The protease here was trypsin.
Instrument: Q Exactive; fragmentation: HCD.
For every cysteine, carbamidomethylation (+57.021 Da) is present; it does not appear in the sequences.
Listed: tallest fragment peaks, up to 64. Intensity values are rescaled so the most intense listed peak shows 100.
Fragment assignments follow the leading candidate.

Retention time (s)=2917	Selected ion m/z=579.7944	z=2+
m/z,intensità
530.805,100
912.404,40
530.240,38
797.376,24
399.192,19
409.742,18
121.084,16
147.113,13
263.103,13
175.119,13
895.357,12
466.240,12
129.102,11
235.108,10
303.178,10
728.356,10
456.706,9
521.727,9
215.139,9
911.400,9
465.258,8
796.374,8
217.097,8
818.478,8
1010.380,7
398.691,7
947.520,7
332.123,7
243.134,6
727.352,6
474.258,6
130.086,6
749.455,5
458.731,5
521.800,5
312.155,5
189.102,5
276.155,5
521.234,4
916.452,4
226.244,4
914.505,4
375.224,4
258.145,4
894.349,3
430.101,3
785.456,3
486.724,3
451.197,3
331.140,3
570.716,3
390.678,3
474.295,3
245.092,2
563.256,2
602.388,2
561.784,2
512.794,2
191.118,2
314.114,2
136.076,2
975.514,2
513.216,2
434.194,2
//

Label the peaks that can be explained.
129.102 is y1-H2O, 130.086 is y1-NH3, 147.113 is y1, 215.139 is a2, 243.134 is b2, 258.145 is y2-H2O, 276.155 is y2, 312.155 is b3-H3PO4, 375.224 is y3, 409.742 is y7-H3PO4²⁺, 458.731 is y7²⁺, 474.258 is y8-H3PO4²⁺, 474.295 is y4, 530.805 is prec-H3PO4²⁺, 602.388 is y5, 749.455 is y6, 785.456 is b7-H3PO4, 818.478 is y7-H3PO4, 914.505 is b8-H3PO4, 916.452 is y7, 947.520 is y8-H3PO4

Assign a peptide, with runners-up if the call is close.
LES(ph)FKVVEK (confidence 99%)

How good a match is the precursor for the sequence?
m/z (calc) = 579.7939; error = +0.8 ppm.